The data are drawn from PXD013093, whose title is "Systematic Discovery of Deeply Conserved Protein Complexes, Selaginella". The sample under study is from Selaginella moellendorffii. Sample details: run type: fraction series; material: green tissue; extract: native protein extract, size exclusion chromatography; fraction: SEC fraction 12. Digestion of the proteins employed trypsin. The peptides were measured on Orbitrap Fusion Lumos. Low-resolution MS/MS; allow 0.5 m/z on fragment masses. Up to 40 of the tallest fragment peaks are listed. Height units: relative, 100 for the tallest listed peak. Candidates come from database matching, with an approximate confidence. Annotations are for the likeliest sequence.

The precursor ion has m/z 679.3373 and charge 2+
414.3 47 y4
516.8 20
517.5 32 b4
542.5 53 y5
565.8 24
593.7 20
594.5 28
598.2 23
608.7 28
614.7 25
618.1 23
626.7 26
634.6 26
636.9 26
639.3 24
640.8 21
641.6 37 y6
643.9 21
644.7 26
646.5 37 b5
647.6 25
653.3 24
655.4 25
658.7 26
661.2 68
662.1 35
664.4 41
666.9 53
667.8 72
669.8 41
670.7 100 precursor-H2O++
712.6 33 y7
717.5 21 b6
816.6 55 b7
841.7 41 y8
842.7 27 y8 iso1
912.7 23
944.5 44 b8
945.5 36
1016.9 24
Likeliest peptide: SGWWEAVQPAAR
Estimated confidence: fairly high
Calculated mass: 1356.6575 Da
Precursor error: +1.9 ppm
Backbone bonds with an ion: 5 of 11
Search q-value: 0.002